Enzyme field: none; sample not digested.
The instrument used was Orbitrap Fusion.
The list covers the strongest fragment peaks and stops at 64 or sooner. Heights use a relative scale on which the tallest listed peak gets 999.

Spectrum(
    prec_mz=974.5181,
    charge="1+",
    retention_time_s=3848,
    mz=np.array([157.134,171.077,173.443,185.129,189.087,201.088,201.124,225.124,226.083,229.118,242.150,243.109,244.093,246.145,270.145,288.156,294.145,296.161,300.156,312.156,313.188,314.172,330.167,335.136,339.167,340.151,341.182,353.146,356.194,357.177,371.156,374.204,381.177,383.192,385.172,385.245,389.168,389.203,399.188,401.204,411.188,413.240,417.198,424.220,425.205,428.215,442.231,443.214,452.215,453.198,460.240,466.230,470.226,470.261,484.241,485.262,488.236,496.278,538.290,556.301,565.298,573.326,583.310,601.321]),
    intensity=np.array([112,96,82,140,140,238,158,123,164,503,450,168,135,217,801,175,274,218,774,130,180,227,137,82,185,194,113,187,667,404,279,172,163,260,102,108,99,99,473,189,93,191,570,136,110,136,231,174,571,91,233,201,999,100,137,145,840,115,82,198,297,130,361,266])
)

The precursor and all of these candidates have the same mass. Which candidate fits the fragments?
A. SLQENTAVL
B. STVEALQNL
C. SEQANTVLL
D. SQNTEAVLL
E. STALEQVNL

Answer: B
b and y ions with a match: 1 for A, 7 for B, 0 for C, 0 for D and 2 for E.

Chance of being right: 99%
Annotated peaks:
y2 246.145
y3 374.204
b2 189.087
b3 288.156
b4 417.198
b5 488.236
b6 601.321
y3-18 356.194
y4-17 470.261
b4-18 399.188
b5-18 470.226
b6-18 583.310
a4 389.203
a5 460.240
a6 573.326
internal-EAL-18 296.161
internal-VEA 300.156
internal-TVE-18 312.156
internal-ALQ 313.188
internal-EAL 314.172
internal-TVE 330.167
internal-TVEA 401.204
internal-VEAL 413.240
internal-EALQ 442.231